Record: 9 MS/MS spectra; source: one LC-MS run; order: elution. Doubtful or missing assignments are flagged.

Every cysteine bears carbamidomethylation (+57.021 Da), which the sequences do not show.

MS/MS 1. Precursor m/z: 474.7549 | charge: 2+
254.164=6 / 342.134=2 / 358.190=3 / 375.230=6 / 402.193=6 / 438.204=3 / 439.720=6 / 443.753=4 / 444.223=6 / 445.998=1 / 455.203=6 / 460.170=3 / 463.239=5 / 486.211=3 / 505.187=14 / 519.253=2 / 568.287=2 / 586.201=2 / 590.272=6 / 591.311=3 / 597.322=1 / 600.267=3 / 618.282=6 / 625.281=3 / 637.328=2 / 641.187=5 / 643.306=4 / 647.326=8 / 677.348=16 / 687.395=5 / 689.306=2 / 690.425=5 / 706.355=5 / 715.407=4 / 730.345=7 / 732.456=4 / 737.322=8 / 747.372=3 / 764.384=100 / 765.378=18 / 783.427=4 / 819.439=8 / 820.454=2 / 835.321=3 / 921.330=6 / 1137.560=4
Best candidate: AISSNTDLK
Confidence: good, 90%
Marked peaks: 375.23: y3, 677.35: y6, 689.31: b7, 764.38: y7

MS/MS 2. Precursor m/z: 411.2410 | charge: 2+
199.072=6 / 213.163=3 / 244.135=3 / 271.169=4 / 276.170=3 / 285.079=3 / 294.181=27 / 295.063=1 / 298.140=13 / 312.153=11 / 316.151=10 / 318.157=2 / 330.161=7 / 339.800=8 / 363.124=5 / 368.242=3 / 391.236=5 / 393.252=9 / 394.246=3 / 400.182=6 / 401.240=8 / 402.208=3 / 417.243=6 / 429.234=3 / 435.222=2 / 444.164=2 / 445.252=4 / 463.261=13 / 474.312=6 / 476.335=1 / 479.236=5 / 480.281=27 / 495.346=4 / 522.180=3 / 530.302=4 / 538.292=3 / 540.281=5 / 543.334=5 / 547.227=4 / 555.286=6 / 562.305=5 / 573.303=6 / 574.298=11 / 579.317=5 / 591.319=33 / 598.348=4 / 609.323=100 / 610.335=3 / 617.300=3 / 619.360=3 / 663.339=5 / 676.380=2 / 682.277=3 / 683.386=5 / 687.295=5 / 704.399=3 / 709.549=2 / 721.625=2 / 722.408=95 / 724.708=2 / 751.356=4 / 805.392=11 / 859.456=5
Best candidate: VLESVFK
Confidence: firm, 99%
Marked peaks: 276.17: y2-H2O, 294.18: y2, 298.14: internal ESV-H2O, 316.15: internal ESV, 393.25: y3, 401.24: a4, 429.23: b4, 480.28: y4, 591.32: y5-H2O, 609.32: y5, 704.40: y6-H2O, 722.41: y6

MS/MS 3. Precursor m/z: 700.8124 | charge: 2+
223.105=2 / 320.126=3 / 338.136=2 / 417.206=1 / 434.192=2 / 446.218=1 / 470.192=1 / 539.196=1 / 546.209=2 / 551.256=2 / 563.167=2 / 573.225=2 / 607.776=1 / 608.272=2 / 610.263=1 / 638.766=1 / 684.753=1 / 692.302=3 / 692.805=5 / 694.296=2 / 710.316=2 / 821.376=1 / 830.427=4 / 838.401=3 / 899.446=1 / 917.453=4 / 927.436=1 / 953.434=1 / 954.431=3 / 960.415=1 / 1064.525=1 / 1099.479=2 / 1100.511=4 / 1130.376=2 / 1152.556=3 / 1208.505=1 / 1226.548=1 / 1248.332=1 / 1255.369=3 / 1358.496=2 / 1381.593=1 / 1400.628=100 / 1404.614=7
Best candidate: WNFDKFEGSDR
Confidence: good, 90%
Marked peaks: 434.19: y4, 546.21: b4-NH3, 607.78: y10++, 692.30: precursor-NH3++, 692.81: precursor-NH3++ iso1, 710.32: y6, 821.38: b6-NH3, 838.40: b6, 953.43: y8, 1100.51: y9, 1208.51: b10-H2O, 1400.63: precursor

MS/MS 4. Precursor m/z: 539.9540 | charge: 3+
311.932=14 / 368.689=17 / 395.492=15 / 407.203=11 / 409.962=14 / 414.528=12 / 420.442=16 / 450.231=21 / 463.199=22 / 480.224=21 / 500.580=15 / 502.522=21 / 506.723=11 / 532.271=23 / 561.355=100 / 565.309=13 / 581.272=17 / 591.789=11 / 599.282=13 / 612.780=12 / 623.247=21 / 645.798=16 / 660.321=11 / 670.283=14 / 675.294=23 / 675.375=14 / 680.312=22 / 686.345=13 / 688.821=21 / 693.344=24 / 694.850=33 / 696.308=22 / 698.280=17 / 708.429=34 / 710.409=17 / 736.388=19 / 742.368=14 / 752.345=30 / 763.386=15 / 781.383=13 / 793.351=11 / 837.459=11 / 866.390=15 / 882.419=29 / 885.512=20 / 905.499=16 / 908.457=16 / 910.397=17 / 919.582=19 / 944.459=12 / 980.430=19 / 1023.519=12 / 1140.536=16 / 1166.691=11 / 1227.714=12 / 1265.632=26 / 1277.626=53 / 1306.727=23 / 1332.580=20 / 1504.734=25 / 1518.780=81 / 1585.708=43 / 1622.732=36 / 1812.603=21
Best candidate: VLQHSDTEFSLITK
Confidence: firm, 99%
Marked peaks: 561.36: y5, 565.31: b5, 694.85: y12-NH3++, 708.43: y6, 736.39: b13++, 763.39: b7-H2O, 781.38: b7, 837.46: y7, 1277.63: y11, 1518.78: y13

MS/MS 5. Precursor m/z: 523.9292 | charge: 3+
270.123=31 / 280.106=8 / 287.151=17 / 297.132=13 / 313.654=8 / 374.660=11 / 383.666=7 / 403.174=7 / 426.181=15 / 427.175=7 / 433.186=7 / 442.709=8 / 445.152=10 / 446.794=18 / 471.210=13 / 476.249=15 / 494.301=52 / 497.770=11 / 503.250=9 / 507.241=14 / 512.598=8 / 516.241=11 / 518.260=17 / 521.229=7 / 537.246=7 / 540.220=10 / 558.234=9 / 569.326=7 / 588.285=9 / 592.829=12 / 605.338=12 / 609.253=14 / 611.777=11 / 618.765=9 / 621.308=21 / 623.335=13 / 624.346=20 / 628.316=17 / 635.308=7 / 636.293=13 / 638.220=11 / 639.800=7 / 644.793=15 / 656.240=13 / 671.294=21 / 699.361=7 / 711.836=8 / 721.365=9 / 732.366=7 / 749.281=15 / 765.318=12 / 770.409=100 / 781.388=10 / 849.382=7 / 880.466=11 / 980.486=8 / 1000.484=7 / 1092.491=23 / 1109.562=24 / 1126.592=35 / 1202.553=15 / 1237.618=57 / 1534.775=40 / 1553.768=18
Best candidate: QWENNKFEFTVK
Confidence: firm, 99%
Marked peaks: 287.15: a2, 297.13: b2-H2O, 426.18: b3-H2O, 494.30: y4, 497.77: y8-H2O++, 518.26: precursor-NH3+++, 540.22: b4-H2O, 558.23: b4, 605.34: y5-H2O, 623.34: y5, 628.32: y10++, 721.37: y11++, 770.41: y6, 1109.56: y9-NH3, 1126.59: y9, 1237.62: y10-H2O

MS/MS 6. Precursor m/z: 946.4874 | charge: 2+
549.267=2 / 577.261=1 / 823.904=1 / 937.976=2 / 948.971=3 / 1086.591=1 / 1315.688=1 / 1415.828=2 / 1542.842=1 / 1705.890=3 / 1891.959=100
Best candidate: GEYGAVETHGGSLLQFVK
Confidence: tentative, 60%
Marked peaks: 549.27: a6, 577.26: b6, 823.90: b16++, 937.98: precursor-NH3++, 1315.69: y12, 1542.84: y15, 1705.89: y16, 1891.96: precursor

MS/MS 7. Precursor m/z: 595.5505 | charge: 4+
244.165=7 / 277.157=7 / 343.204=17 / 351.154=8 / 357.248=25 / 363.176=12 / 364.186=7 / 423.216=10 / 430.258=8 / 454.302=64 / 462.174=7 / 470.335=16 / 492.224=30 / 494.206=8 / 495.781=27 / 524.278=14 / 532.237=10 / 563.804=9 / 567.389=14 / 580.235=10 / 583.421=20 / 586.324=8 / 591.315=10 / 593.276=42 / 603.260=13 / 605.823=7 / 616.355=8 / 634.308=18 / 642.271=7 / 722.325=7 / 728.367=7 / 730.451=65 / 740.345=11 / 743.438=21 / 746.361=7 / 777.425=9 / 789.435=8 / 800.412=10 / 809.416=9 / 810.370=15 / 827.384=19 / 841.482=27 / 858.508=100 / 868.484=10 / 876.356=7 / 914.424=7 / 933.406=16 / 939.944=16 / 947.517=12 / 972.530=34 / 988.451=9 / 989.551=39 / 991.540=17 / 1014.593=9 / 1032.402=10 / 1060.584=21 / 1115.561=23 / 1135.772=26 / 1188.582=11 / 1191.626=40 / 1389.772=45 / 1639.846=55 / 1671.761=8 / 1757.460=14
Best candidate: IKIEGAVFRPDYYSFTEGMR
Confidence: good, 90%
Marked peaks: 363.18: y3, 492.22: y4, 593.28: y5, 722.33: y6-H2O, 740.35: y6, 827.38: y7, 841.48: b8-NH3, 858.51: b8, 939.94: y16-NH3++, 1014.59: b9, 1389.77: b12, 1639.85: b14
Apparently also in the isolation window: MAMQYLPLPK/2 at m/z 596.32, with 244.17: y2, 357.25: y3, 454.30: y4, 567.39: y5, 730.45: y6, 989.55: y8, 1060.58: y9

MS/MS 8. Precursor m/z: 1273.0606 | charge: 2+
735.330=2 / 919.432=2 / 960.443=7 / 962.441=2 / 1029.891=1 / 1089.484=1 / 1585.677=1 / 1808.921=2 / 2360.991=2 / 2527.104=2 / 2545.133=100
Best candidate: LASGEWFGAYCLTEPGAGSDANSGK
Confidence: tentative, 60%
Marked peaks: 735.33: y8, 919.43: b9, 960.44: y11, 1089.48: y12, 1585.68: b14, 2360.99: y23, 2545.13: precursor

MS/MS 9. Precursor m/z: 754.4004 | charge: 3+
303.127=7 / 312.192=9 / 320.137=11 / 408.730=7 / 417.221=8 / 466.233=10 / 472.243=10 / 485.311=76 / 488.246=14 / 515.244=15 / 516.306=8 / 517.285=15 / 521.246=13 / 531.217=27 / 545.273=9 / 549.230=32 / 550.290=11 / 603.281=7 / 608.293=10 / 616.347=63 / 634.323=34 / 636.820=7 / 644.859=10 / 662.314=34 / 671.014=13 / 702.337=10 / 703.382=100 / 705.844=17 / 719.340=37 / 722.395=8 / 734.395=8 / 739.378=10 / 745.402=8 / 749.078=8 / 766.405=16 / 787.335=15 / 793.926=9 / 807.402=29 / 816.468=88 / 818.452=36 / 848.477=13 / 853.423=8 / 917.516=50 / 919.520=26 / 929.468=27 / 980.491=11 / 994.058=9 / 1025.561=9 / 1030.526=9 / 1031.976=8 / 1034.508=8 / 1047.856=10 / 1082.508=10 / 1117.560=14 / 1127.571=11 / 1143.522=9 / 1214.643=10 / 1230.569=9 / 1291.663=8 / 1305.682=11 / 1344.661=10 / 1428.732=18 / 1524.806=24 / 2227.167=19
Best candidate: FSGEGAIGPITSNLTLSMPIQK
Confidence: firm, 99%
Marked peaks: 312.19: internal PIT, 408.73: y7++, 485.31: y4, 531.22: b6-H2O, 549.23: b6, 616.35: y5, 634.32: a7, 662.31: b7, 703.38: y6, 719.34: b8, 816.47: y7, 848.48: y16-NH3++, 917.52: y8, 929.47: b10, 1030.53: b11, 1117.56: b12, 1214.64: y11-NH3, 1344.66: b14

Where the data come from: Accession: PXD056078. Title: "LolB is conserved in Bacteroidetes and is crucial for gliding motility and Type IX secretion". Taxon: Flavobacterium johnsoniae. Enzymatic digestion was performed using trypsin. Analysis was carried out on timsTOF Pro.